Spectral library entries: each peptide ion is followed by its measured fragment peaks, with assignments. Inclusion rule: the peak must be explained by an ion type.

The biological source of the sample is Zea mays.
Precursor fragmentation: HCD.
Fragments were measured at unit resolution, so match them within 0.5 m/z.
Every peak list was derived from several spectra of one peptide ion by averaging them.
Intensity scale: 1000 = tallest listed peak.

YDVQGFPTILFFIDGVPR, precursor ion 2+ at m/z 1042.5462
(175.2, 33) <y1> | (251.1, 33) <a2> | (255.2, 47) <y2-17> | (272.2, 129) <y2> | (279.2, 159) <b2> | (353.2, 25) <y3-18> |
(378.2, 59) <b3> | (428.4, 421) <y4> | (429.3, 79) <y4 13C> | (526.4, 19) <y5-17> | (535.4, 23) <a5> | (543.4, 50) <y5> |
(544.5, 20) <y5 13C> | (546.4, 24) <b5-17> | (563.3, 30) <b5> | (656.5, 56) <y6> | (682.5, 32) <a6> | (692.4, 21) <b6-18> |
(693.5, 29) <b6-17> | (710.4, 38) <b6> | (803.5, 95) <y7> | (804.6, 37) <y7 13C> | (950.6, 142) <y8> | (951.6, 74) <y8 13C> |
(1063.7, 167) <y9> | (1064.7, 107) <y9 13C> | (1176.7, 46) <y10> | (1277.8, 55) <y11> | (1278.9, 33) <y11 13C> | (1356.9, 37) <y12-18> |
(1374.9, 1000) <y12> | (1375.9, 797) <y12 13C> | (1522.0, 66) <y13> | (1522.9, 60) <y13 13C> | (1579.0, 174) <y14> | (1580.0, 167) <y14 13C>
Confidence: 99%

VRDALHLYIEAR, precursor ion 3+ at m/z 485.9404
(136.1, 596) <imm Y> | (175.2, 243) <y1> | (229.2, 72) <y2-17> | (239.3, 69) <b2-17> | (246.2, 503) <y2> | (346.8, 750) <b6(2+)> |
(371.3, 104) <b3> | (375.4, 192) <y3> | (403.4, 245) <b7(2+)> | (442.3, 167) <b4> | (451.4, 58) <y7(2+)> | (480.3, 165) <precursor-18(3+)> |
(488.4, 356) <y4> | (489.4, 100) <y4 13C> | (527.4, 331) <a5> | (555.4, 1000) <b5> | (556.4, 272) <b5 13C> | (651.4, 862) <y5> |
(652.4, 302) <y5 13C> | (692.5, 413) <b6> | (693.4, 141) <b6 13C> | (764.5, 487) <y6> | (765.5, 227) <y6 13C>
Confidence: 99%

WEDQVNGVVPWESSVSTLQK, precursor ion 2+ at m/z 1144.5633
(258.0, 110) <y2-17> | (275.1, 90) <y2> | (288.1, 100) <a2> | (298.1, 81) <b2-18> | (316.1, 156) <b2> | (370.2, 112) <y3-18> |
(388.2, 71) <y3> | (413.1, 179) <b3-18> | (431.1, 125) <b3> | (472.2, 142) <y4-17> | (489.2, 107) <y4> | (559.1, 232) <b4> |
(576.3, 221) <y5> | (630.3, 117) <a5> | (640.2, 78) <b5-18> | (641.1, 108) <b5-17> | (658.2, 130) <b5> | (675.3, 75) <y6> |
(755.3, 74) <b6-17> | (762.4, 74) <y7> | (812.3, 79) <b7-17> | (849.4, 121) <y8> | (911.4, 97) <b8-17> | (928.4, 98) <b8> |
(1010.5, 86) <b9-17> | (1027.5, 128) <b9> | (1051.5, 92) <y19(2+)> | (1244.7, 73) <y11-17> | (1261.6, 1000) <y11> | (1262.5, 477) <y11 13C> |
(1360.7, 214) <y12> | (1361.7, 167) <y12 13C> | (1516.9, 70) <y14> | (1630.8, 93) <y15>
Confidence: 99%